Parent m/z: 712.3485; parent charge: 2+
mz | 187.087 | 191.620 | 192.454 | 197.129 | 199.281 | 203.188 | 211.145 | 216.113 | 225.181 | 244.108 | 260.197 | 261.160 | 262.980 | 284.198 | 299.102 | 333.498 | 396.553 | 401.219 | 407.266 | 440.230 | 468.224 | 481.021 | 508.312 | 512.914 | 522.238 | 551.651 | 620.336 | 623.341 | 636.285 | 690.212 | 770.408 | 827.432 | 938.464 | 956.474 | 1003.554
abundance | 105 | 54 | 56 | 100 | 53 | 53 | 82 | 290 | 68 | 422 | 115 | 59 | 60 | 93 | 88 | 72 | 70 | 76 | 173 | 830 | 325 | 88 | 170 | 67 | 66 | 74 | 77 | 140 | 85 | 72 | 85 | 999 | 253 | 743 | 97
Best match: [-17.0265]-QIGWEGFDTFLK
Certainty: 99%
Mods: cyclisation to pyroglutamate on the N-terminus
Formula: C69H94N14O19
Mass error: +0.3 ppm
Share of listed intensity explained: 76%
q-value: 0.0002
Protein match: General negative regulator of transcription subunit 1 (CDC39, P25655)
Protein positions: 489-500
Species: Saccharomyces cerevisiae
Observed mass: 1422.682 Da
Stretches of unproven order: Q1-W4, L11-K12
Peak annotations: 827.432: y7 | 440.230: a4 | 956.474: y8 | 244.108: int. GW | 468.224: b4 | 216.113: int. GW-CO | 938.464: y8-H2O | 407.266: y3 | 508.312: y4 | 623.341: y5 | 260.197: y2 | 197.129: a2 | 636.285: b6-H2O | 770.408: y6 | 261.160: int. FL

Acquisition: Derived from Saccharomyces cerevisiae. Sample conditions: material: affinity pull-down eluate. enzyme=trypsin. Spectra from Orbitrap Fusion Lumos. Fragment m/z values are singly charged equivalents where a charge could be assigned, and as recorded otherwise.